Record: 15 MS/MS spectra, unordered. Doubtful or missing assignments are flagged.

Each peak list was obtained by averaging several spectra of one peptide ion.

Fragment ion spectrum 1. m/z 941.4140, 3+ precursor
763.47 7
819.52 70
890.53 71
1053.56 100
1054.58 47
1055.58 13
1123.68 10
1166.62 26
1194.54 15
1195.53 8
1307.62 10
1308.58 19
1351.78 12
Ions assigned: y8 = 819.52; y9 +A = 890.53; y10 +Y = 1053.56; y11 +I = 1166.62; y13 +GQ = 1351.78; b12 = 1308.58; y10 13C = 1054.58
Match: ADYLDEDDGKGEYGQIYAAQVDDGSK [60%]

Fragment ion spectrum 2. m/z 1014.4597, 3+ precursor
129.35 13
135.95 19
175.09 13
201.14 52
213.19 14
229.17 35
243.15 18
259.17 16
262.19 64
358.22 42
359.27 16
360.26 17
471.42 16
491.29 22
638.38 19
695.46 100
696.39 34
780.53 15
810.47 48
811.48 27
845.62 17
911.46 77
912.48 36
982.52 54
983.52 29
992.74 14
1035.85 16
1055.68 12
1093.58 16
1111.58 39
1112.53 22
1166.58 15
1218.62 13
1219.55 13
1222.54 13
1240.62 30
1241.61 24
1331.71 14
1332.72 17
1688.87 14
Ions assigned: y1 +R = 175.09; y2 +S = 262.19; y4 +ND = 491.29; y5 +F = 638.38; y6 +G = 695.46; y7 +D = 810.47; y8 +T = 911.46; y9 +A = 982.52; y10 +E = 1111.58; y11 +E = 1240.62; b2 +DL = 229.17; b3 +E = 358.22; b4 +L = 471.42; b11 = 1166.58; b14 2+ +TYE = 780.53; b15 +E = 1688.87; y3-NH3 = 360.26; y10-H2O = 1093.58; y11-H2O = 1222.54; a2 = 201.14; y6 13C = 696.39; y7 13C = 811.48; y8 13C = 912.48; y9 13C = 983.52; y10 13C = 1112.53; y11 13C = 1241.61
Match: DLELGGSPHIFTYEELEEATDGFNDSR [99%]
Calculated mass: 3040.3574 Da

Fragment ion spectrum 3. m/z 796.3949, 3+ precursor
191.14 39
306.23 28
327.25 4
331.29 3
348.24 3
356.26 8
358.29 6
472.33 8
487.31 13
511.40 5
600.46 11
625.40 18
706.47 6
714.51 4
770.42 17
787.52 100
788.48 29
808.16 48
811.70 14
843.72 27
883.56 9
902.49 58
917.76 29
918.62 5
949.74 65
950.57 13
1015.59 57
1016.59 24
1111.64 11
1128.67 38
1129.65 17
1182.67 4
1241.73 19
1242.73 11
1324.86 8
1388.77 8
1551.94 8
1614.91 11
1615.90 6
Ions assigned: y6 = 787.52; y7 +D = 902.49; y8 +L = 1015.59; y9 +L = 1128.67; y10 +L = 1241.73; y11 +M(ox) = 1388.77; y13 +PE = 1614.91; y13 2+ = 808.16; y14 2+ +A = 843.72; y16 2+ +PD = 949.74; b3 +AFS = 306.23; y6-NH3 = 770.42; y9-NH3 = 1111.64; b5-H2O = 472.33; a2 = 191.14; y6 13C = 788.48; y8 13C = 1016.59; y9 13C = 1129.65; y10 13C = 1242.73; y13 13C = 1615.90
Match: AFSIAPDAPEM(ox)LLLDYPSHQR [99%]
Calculated mass: 2386.1627 Da

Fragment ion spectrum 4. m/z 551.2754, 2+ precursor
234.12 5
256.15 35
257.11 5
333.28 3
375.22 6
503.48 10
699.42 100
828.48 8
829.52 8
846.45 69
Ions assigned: y6 = 699.42; y7 +F = 846.45; b3 +AAL = 256.15; y7-H2O = 828.48; a4 = 375.22
Match: AALFTHNDGR [60%]

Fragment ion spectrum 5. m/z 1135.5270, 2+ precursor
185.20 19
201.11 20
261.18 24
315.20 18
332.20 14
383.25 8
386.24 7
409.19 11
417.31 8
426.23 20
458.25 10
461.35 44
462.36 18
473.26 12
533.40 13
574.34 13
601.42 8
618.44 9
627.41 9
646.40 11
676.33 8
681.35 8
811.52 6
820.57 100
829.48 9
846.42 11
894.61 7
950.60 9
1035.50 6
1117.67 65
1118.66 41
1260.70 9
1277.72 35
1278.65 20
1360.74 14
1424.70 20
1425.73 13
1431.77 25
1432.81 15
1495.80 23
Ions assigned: y3 +GGK = 261.18; y5 +LS = 461.35; y8 +PYV = 820.57; y11 +PAE = 1117.67; y12 +C(cam) = 1277.72; y13 +M(ox) = 1424.70; y14 +A = 1495.80; b3 +ENA = 315.20; b8 = 846.42; y12-NH3 = 1260.70; b4-H2O = 426.23; b5-NH3 = 574.34; b8-NH3 = 829.48; y5 13C = 462.36; y11 13C = 1118.66; y12 13C = 1278.65; y13 13C = 1425.73
Match: ENAEFALAM(ox)C(cam)PAEPYVLSGGK [90%]
Calculated mass: 2269.0395 Da

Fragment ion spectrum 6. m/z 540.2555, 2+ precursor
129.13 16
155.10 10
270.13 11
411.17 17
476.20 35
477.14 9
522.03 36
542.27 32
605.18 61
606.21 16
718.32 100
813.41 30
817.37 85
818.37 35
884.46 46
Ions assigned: y4 = 476.20; y5 +E = 605.18; y6 +L = 718.32; y7 +V = 817.37; y4 13C = 477.14; y5 13C = 606.21; y7 13C = 818.37
Match: DM(ox)VLETAER [99%]
Calculated mass: 1078.4965 Da

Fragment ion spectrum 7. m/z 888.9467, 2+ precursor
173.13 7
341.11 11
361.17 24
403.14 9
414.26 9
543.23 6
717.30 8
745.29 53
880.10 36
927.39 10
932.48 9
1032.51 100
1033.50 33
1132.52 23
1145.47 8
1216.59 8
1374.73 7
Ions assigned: y3 +TLK = 361.17; y10 = 1032.51; y13 +DKV = 1374.73; b4 = 403.14; b7 +DKV = 745.29; b11 = 1145.47; b12 +A = 1216.59; y4-H2O = 414.26; y5-H2O = 543.23; b9-H2O = 927.39; a7 = 717.30; parent-H2O 2+ = 880.10; y10 13C = 1033.50
Match: DATDDKVTVEAAEATLK [90%]
Calculated mass: 1775.8789 Da

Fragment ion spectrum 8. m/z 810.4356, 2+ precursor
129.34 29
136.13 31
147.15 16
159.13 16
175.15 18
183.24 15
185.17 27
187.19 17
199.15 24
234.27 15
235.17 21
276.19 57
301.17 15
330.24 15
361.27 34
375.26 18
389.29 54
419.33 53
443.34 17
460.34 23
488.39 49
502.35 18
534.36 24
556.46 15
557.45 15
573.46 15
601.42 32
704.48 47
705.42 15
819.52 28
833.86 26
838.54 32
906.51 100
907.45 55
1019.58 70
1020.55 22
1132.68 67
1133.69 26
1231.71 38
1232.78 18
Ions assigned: y1 +K = 147.15; y2 +S = 234.27; y4 +GQ = 419.33; y5 +D = 534.36; y7 +GL = 704.48; y8 +D = 819.52; y9 +S = 906.51; y10 +I = 1019.58; y11 +L = 1132.68; y12 +V = 1231.71; b3 +AGF = 276.19; b4 +I = 389.29; b5 +V = 488.39; b6 +L = 601.42; a4 = 361.27; a5 = 460.34; a6 = 573.46; b2 or y1-H2O = 129.34; y7 13C = 705.42; y9 13C = 907.45; y10 13C = 1020.55; y11 13C = 1133.69; y12 13C = 1232.78
Match: AGFIVLISDGLDGQSK [99%]
Calculated mass: 1618.8566 Da

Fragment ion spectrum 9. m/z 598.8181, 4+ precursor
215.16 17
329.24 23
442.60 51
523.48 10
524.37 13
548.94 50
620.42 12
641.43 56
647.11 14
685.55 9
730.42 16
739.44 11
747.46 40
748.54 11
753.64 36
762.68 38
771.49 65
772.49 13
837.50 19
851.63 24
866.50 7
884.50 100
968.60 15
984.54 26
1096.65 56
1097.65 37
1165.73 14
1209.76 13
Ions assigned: y6 = 747.46; y7 +H = 884.50; y9 +LV = 1096.65; y9 2+ = 548.94; y10 +I = 1209.76; y13 2+ +VNT = 762.68; b6 = 641.43; b9 +EVV = 968.60; y6-NH3 = 730.42; y7-H2O = 866.50; y11-H2O 2+ = 647.11; y13-H2O 2+ = 753.64; b11-H2O = 1165.73; y6 13C = 748.54; y9 13C = 1097.65
Match: AIHTFAEVVNTILVHQDDELK [90%]
Calculated mass: 2391.2434 Da

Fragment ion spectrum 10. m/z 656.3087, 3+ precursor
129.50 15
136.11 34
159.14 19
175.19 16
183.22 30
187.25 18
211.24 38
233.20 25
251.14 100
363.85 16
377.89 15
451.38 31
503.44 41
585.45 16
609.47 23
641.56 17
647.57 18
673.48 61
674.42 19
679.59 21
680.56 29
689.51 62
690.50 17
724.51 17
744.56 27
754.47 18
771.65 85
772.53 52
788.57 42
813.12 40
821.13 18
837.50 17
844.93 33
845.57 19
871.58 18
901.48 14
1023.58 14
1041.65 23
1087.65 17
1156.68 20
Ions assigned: y1 +R = 175.19; y4 +NTI = 503.44; y5 +W = 689.51; y6 +V = 788.57; y11 2+ = 679.59; y14 2+ +PYA = 844.93; y9-H2O = 1087.65; b8-H2O = 901.48; b8-H2O 2+ = 451.38; a2 = 251.14; imm(Y) = 136.11; imm(W) = 159.14; y5 13C = 690.50
Match: DYPYAHDGLM(ox)VWNTIR [90%]
Calculated mass: 1965.9043 Da

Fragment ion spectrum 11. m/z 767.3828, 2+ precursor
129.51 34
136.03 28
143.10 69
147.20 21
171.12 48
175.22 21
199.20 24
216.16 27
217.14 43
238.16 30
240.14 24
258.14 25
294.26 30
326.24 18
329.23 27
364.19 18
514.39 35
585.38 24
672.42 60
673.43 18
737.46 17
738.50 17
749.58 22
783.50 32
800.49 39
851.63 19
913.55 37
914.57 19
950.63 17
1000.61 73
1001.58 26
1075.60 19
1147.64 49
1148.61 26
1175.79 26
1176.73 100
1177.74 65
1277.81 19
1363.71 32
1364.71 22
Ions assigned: y1 +K = 147.20; y2 +F = 294.26; y4 +GY = 514.39; y5 +A = 585.38; y6 +S = 672.42; y7 +Q = 800.49; y8 +L = 913.55; y9 +S = 1000.61; y10 +F = 1147.64; y12 +SE = 1363.71; b2 +AV = 171.12; b3 +S = 258.14; b3-H2O = 240.14; a2 = 143.10; imm(Y) = 136.03; y6 13C = 673.43; y8 13C = 914.57; y9 13C = 1001.58; y10 13C = 1148.61; y12 13C = 1364.71
Match: AVSEFSLQSAGYFK [99%]
Calculated mass: 1532.7511 Da

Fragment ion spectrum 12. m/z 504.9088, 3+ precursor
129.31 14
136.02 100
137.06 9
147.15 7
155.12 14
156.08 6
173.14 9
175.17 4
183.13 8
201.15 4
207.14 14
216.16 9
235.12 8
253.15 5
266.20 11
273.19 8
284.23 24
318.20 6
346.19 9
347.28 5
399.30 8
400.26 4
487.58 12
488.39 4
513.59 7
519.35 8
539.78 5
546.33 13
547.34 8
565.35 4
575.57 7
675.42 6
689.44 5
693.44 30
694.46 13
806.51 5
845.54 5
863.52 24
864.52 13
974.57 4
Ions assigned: y1 +K = 147.15; y2 +H = 284.23; y3 +D = 399.30; y4 +F = 546.33; y5 +F = 693.44; y6 +I = 806.51; y7 +G = 863.52; y9 2+ +SQ = 539.78; y10 2+ +A = 575.57; b2 +EA = 201.15; y2-H2O = 266.20; y7-H2O = 845.54; y8-NH3 = 974.57; b2-H2O = 183.13; b3-H2O = 346.19; b7-H2O = 689.44; a2 = 173.14; imm(Y) = 136.02; y5 13C = 694.46; y7 13C = 864.52
Match: EAYASQGIFFDHK [99%]
Calculated mass: 1511.7045 Da

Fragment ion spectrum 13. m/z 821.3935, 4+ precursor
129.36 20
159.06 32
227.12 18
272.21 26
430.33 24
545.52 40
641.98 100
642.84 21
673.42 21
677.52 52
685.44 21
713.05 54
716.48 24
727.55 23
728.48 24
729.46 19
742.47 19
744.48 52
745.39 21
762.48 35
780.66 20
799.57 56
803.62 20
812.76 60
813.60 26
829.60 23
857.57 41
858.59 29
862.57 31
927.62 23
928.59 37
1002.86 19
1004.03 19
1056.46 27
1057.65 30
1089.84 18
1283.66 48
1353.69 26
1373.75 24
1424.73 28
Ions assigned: y6 = 685.44; y7 +G = 742.47; y8 +G = 799.57; y9 +Q = 927.62; y12 2+ +PEE = 641.98; y13 +A = 1353.69; y13 2+ = 677.52; y14 +A = 1424.73; y14 2+ = 713.05; y15 2+ +V = 762.48; y16 2+ +T = 812.76; y17 2+ +V = 862.57; b6 = 673.42; b7 +A = 744.48; b8 +I = 857.57; b9 +A = 928.59; b10 +E = 1057.65; b14 = 1373.75; b15 2+ +W = 780.66; a7 = 716.48; a8 = 829.60; y10 or y21 2+ = 1056.46; imm(W) = 159.06; b7 13C = 745.39; b8 13C = 858.59
Match: AARPYNAIAEDGSGWVTVAAPEEQGGGSTHQR [99%]
Calculated mass: 3281.5450 Da

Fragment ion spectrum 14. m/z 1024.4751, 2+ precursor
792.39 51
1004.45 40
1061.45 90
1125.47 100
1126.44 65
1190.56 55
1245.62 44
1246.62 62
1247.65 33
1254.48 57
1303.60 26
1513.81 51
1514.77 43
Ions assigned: y11 = 1125.47; y12 +E = 1254.48; y11 13C = 1126.44
Match: AYGIEFLEGPDGM(ox)GVYASR [60%]

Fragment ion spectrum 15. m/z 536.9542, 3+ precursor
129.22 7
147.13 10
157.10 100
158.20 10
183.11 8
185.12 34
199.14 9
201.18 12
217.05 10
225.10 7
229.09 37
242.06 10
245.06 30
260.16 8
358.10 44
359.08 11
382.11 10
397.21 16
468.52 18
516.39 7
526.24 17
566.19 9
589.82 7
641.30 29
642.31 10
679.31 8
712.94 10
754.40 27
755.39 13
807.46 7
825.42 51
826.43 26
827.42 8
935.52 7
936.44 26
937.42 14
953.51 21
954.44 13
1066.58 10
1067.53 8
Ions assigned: y1 +K = 147.13; y2 +L = 260.16; y3 +H = 397.21; y3 2+ = 199.14; y4 +E = 526.24; y5 +D = 641.30; y6 +L = 754.40; y7 +A = 825.42; y12 2+ = 712.94; b2 +AL = 185.12; y1-H2O = 129.22; y7-H2O = 807.46; y8-H2O = 936.44; y10-H2O 2+ = 589.82; a2 = 157.10; y5 13C = 642.31; y6 13C = 755.39; y7 13C = 826.43; y8-H2O 13C = 937.42
Match: ALLDELQ(deam)ALDEHLK [99%]
Calculated mass: 1607.8407 Da

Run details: The origin of the sample is Zea mays. MS/MS fragmentation: HCD. Low-resolution MS/MS; allow 0.5 m/z on fragment masses.